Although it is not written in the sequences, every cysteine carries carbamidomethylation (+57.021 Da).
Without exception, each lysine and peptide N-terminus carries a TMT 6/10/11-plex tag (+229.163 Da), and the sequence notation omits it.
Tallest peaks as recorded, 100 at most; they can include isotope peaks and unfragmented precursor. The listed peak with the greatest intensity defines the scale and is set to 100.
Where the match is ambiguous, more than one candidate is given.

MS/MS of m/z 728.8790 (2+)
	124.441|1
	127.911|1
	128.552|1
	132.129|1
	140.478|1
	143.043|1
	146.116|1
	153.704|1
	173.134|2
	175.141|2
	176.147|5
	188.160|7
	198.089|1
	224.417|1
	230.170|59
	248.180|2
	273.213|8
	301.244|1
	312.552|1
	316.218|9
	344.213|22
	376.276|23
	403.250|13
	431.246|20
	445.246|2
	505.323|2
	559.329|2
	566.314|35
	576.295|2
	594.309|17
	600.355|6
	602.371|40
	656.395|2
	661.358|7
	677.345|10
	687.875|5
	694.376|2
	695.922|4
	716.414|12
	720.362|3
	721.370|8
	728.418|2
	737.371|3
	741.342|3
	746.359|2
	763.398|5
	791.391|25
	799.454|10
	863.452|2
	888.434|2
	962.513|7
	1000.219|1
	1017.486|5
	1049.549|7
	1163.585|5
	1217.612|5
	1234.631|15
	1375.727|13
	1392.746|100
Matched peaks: y1 +K = 376.276 | y2 +E = 505.323 | y3 +P = 602.371 | y4 +N = 716.414 | y5 +M(+15.99) = 863.452 | b1 +N = 344.213 | b2 +S = 431.246 | b3 +Y = 594.309 | b4 +M(+15.99) = 741.342 | y5-CH4SO = 799.454 | y6-CH4SO = 962.513 | y7-CH4SO = 1049.549 | b3-H2O = 576.295 | b4-CH4SO = 677.345 | b5-CH4SO = 791.391 | b7-CH4SO = 1017.486 | a1 = 316.218 | a2 = 403.250 | a3 = 566.314 | prec-NH3²⁺ = 720.362 | whole tag = 230.170
Likeliest peptide: NSYM(+15.99)NPEK
Reliability: 99%
Runners-up: none
Mass error: +0.1 ppm
Cleavages seen: 7 of 7
Protein match: Neprilysin (MME, P08473)
Position in protein: 738-745
Residues the ladder does not order: none

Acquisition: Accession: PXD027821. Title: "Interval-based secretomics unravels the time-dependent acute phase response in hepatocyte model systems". This sample is of Homo sapiens origin. Experimental condition: material: secretome (cell culture supernatant). Proteins were subjected to digestion with trypsin. Instrument for these spectra: Q Exactive.